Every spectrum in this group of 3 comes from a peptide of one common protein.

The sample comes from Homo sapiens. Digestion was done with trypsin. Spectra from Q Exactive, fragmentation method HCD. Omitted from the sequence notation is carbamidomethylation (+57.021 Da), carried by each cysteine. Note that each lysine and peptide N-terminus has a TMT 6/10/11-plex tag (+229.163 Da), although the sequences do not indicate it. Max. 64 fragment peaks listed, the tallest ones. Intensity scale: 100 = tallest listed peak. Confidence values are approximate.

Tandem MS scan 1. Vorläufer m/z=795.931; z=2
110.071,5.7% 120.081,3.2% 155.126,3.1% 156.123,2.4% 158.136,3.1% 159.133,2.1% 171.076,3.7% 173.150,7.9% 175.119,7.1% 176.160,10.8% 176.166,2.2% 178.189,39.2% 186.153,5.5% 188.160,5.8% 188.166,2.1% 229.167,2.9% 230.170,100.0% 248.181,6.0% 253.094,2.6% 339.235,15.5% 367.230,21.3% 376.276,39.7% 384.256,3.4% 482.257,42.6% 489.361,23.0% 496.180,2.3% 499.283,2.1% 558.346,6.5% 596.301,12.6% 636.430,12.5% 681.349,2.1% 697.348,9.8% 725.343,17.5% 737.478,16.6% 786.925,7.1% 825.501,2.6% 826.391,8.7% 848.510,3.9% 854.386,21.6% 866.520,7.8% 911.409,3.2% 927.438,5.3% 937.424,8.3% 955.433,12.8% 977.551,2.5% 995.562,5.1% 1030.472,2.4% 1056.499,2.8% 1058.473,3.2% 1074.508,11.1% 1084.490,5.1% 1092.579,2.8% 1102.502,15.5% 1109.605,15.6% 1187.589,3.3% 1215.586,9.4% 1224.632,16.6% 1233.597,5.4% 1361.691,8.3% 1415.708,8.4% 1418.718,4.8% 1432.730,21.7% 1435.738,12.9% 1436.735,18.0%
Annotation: {"376.276": "y1", "489.361": "y2", "636.430": "y3", "737.478": "y4", "866.520": "y5", "995.562": "y6", "1109.605": "y7", "1224.632": "y8", "367.230": "b1", "482.257": "b2", "596.301": "b3", "725.343": "b4", "854.386": "b5", "955.433": "b6", "1102.502": "b7", "1215.586": "b8", "848.510": "y5-H2O", "977.551": "y6-H2O", "1092.579": "y7-NH3", "937.424": "b6-H2O", "1084.490": "b7-H2O", "339.235": "a1", "697.348": "a4", "826.391": "a5", "927.438": "a6", "1074.508": "a7", "1187.589": "a8", "786.925": "precursor-H2O++", "110.071": "Imm-H", "120.081": "Imm-F", "230.170": "cleaved tag"}
Assignment: HDNEETFLK, 99%

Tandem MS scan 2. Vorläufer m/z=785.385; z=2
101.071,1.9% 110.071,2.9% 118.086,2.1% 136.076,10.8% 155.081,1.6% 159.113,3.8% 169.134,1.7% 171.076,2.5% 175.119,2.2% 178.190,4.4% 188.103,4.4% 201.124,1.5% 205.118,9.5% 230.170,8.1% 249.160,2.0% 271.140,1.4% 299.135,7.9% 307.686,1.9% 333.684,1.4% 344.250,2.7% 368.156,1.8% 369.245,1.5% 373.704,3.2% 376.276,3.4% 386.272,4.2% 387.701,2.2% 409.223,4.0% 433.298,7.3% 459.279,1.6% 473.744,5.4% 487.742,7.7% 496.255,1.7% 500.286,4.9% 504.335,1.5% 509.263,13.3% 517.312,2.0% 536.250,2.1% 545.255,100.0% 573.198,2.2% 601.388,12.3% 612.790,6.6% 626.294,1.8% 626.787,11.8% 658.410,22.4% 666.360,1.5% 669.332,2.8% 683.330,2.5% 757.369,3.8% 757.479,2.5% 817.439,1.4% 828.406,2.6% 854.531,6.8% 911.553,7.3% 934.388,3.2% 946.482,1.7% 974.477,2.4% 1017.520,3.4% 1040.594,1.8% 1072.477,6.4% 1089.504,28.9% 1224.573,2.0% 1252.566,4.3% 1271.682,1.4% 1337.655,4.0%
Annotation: {"118.086": "y1", "205.118": "y2", "386.272": "b1", "517.312": "b2", "974.477": "b6", "487.742": "b6++", "1089.504": "b7", "545.255": "b7++", "1252.566": "b8", "626.787": "b8++", "683.330": "b9++", "500.286": "b2-NH3", "757.369": "b4-NH3", "828.406": "b5-NH3", "1072.477": "b7-NH3", "536.250": "b7-H2O++", "946.482": "a6", "1224.573": "a8", "201.124": "internal LS", "573.198": "internal PCAED", "136.076": "Imm-Y", "230.170": "cleaved tag"}
Assignment: RMPCAEDYLSV, 99%

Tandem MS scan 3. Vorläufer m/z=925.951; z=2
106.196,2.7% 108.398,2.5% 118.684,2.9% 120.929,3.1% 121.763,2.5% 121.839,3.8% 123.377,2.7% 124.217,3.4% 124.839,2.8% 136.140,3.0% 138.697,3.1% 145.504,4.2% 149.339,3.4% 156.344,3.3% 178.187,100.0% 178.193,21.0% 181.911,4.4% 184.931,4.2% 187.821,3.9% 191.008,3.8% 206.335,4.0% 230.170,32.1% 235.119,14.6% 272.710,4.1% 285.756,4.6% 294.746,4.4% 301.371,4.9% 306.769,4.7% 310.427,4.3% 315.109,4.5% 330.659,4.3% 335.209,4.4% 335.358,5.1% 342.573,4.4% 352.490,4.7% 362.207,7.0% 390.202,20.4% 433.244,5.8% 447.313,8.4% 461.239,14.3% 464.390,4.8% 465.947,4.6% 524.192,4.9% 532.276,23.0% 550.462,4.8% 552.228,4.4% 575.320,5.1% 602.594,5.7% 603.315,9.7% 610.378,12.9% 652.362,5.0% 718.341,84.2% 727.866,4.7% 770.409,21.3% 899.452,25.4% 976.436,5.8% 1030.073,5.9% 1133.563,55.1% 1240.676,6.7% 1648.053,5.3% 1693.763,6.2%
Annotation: {"447.313": "y2", "610.378": "y3", "770.409": "y4", "899.452": "y5", "1133.563": "y7", "390.202": "b1", "461.239": "b2", "532.276": "b3", "603.315": "b4", "718.341": "b5", "362.207": "a1", "433.244": "a2", "575.320": "a4", "235.119": "internal PH", "524.192": "internal PHEC", "230.170": "cleaved tag"}
Assignment: CAAADPHECYAK, 99%

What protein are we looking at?
Albumin (ALB, P02768).

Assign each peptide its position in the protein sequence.
HDNEETFLK (152-160), CAAADPHECYAK (385-396), RMPCAEDYLSV (469-479).

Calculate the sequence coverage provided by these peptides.
Sequence coverage: 32/609 residues, 5%.